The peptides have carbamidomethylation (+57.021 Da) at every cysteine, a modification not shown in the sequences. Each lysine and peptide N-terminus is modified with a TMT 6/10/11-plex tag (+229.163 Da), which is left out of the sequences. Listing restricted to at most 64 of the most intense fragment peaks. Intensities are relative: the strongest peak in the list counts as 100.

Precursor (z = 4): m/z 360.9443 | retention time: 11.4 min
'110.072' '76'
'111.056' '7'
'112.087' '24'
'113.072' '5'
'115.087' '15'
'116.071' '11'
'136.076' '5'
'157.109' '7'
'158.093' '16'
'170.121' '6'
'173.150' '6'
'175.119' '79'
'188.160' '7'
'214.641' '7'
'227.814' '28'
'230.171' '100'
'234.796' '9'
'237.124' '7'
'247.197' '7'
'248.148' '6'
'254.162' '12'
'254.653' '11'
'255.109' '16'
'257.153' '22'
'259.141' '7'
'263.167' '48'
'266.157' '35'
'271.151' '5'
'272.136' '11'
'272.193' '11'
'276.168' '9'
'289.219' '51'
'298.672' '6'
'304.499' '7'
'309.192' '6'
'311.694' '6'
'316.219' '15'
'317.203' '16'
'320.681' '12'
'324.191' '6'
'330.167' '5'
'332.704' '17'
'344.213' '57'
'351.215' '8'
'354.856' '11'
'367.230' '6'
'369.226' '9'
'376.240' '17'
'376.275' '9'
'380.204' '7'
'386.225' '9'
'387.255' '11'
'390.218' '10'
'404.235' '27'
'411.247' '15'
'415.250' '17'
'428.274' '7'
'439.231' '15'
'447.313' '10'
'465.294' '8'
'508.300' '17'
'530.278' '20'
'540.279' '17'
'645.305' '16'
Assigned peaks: immonium R-NH3 112.087; y1-H2O 157.109; y1-NH3 158.093; y1 175.119; y3++ 214.641; y5+++ 227.814; tag ion 230.171; int RP 254.162; y4-NH3++ 254.653; y4++ 263.167; y6+++ 266.157; int DR 272.136; y7+++ 304.499; a1 316.219; y5-NH3++ 332.704; b1 344.213; int RPP 351.215; a2 387.255; y6-NH3++ 390.218; y3-NH3 411.247; b2 415.250; y3 428.274; y4-NH3 508.300; b3 530.278; b4 645.305
First choice: NADDDRPPRR, 99%
Modified residues: only the fixed ones; Formula: C55[13C]4H98N21[15N]O20; Intensity explained: 55%; Source protein: Eukaryotic translation initiation factor 3 subunit A (Eif3a, P23116); Location: 991-1000; Species: Mus musculus; Order taken from the database: P8-R9

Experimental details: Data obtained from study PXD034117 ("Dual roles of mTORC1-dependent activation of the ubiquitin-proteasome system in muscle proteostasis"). Sample source (organism): Mus musculus. Sample conditions: material: skeletal muscle. Digestion was done with trypsin. Note that the instrument was Q Exactive HF.